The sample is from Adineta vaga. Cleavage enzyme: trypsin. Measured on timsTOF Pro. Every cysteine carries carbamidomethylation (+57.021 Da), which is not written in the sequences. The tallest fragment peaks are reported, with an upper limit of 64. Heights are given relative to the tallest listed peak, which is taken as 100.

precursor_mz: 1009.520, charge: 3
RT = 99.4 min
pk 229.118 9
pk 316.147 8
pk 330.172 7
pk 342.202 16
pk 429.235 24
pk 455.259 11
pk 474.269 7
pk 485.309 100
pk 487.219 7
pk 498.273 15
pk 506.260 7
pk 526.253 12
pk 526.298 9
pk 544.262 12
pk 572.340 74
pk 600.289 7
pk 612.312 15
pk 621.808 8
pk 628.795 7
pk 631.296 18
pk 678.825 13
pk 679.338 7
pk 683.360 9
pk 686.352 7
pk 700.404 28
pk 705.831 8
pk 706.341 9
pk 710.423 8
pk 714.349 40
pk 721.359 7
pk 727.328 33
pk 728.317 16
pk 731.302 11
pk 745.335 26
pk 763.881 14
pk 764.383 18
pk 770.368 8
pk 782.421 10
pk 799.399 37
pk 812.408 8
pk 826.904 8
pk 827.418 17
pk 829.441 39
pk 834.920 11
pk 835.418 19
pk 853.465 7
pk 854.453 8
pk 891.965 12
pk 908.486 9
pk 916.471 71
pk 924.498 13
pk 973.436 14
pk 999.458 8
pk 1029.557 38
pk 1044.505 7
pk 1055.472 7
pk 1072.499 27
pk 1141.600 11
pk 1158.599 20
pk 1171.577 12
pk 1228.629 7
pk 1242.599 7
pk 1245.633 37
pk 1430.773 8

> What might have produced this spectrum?
DLLSDSNPMVVANAVAALSEISEQSPQIK
Chance of being right: 99%
Other possibilities: none close

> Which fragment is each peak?
485.31 is y4 | 572.34 is y5 | 916.47 is y8 | 829.44 is y7 | 1029.56 is y9 | 1245.63 is y11 | 727.33 is b7-H2O | 700.40 is y6 | 1072.50 is b10 | 745.34 is b7 | 429.24 is b4 | 1158.60 is y10 | 631.30 is b6 | 728.32 is b7-NH3 | 342.20 is b3 | 498.27 is int(PMVVA) | 973.44 is b9 | 526.25 is b5-H2O | 544.26 is b5 | 1171.58 is b11 | 1141.60 is y22(2+) | 229.12 is b2 | 812.41 is y7-NH3 | 1044.51 is a10 | 1242.60 is b12 | 1055.47 is b10-NH3

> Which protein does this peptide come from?
AP complex subunit beta (XAT740_LOCUS27647, A0A815BT83, Adineta ricciae), residues 163 to 191; it is shared, with other genes numbering 9.

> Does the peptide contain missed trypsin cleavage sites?
Count: 0.

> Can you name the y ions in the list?
y4, y5, y6, y7, y8, y9, y10, y11 and y22.

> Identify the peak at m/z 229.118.
The m/z 229.118 peak is b2, meaning the first 2 residues (DL), charge 1+.